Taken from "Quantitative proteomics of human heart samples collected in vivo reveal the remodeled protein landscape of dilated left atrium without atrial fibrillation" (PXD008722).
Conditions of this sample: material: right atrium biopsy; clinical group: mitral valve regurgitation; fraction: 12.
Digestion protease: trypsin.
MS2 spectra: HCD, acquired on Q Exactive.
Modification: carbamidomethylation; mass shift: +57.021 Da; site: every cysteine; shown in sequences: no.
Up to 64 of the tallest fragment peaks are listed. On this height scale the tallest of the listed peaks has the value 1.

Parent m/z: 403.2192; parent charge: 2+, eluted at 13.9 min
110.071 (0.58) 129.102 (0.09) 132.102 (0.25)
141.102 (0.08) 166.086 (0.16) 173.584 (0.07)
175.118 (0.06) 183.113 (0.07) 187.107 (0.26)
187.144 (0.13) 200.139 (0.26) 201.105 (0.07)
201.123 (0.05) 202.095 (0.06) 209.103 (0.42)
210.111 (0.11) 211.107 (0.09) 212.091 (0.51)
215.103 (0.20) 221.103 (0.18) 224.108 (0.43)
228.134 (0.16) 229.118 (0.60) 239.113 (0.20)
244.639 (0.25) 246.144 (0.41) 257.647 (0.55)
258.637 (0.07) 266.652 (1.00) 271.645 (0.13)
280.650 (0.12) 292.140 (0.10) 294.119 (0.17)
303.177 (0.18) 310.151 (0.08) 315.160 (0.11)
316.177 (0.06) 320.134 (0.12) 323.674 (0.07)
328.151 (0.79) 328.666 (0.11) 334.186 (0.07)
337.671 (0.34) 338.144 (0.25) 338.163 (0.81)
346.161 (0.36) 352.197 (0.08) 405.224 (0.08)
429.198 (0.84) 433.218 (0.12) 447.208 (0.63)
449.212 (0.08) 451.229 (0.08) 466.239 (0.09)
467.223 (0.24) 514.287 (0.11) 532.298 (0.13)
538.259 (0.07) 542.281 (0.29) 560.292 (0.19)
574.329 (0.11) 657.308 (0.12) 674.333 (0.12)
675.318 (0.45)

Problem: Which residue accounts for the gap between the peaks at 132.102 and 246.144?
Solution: Difference 114.042, in line with asparagine (N) (residue mass 114.043).

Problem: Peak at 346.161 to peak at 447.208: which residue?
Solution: Spacing 101.047 -> threonine (T), residue mass 101.048.

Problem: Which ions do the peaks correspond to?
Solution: 132.102: y1, 246.144: y2, 209.103: b2, 346.161: b3, 447.208: b4, 224.108: b4(2+), 560.292: b5, 280.650: b5(2+), 674.333: b6, 337.671: b6(2+), 228.134: y2-18, 229.118: y2-17, 328.151: b3-18, 429.198: b4-18, 215.103: b4-18(2+), 542.281: b5-18, 271.645: b5-18(2+), 657.308: b6-17, 328.666: b6-18(2+), 532.298: a5, 221.103: int HT-18, 239.113: int HT, 292.140: int AHT-18, 310.151: int AHT, 334.186: int HTI-18, 352.197: int HTI, 466.239: int HTIN, 110.071: imm H

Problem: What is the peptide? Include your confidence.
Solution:
  HAHTINL | 0.95

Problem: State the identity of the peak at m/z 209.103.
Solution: At m/z 209.103 the ion is b2, which denotes the first 2 residues (HA), charge 1+.